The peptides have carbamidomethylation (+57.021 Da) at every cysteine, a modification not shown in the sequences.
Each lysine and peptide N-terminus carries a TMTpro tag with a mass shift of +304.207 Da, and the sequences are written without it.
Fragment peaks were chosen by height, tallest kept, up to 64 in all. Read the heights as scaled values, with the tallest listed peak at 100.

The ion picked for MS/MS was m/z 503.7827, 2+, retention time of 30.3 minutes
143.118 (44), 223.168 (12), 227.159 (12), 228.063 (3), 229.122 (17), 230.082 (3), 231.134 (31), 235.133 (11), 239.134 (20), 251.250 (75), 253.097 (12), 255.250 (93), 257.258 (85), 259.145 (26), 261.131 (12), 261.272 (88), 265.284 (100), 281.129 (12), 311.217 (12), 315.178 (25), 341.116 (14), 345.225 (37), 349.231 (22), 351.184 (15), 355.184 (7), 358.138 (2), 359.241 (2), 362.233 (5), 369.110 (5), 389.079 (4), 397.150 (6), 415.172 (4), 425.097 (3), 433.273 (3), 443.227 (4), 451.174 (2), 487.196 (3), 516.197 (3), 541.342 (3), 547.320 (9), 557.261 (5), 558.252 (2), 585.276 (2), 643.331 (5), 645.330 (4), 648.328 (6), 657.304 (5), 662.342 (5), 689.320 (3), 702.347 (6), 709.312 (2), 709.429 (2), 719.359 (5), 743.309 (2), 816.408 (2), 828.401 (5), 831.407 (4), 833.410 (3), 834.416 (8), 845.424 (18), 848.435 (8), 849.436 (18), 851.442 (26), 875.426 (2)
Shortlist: {"GANDGIR": 0.90}
Formula: C35[13C]7H72N12[15N]2O14
Calculated monoisotopic mass: 1005.5528 Da
Explained intensity: 8%
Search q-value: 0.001
Peak labels:
mz,ion
345.225,y3
362.233,b1
433.273,b2
443.227,y4-NH3
547.320,b3
557.261,y5-NH3
645.330,y6
662.342,b4
702.347,b5-NH3
719.359,b5

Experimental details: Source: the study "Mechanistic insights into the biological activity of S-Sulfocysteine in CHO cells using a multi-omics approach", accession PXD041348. Sample source (organism): Cricetulus griseus. Sample details: run type: fraction series; strain: CHO-K1 GS; material: cells; extract: tryptic peptides, high pH reversed-phase fraction; fraction: fraction 1. Digestion protease: trypsin. The instrument was timsTOF Pro.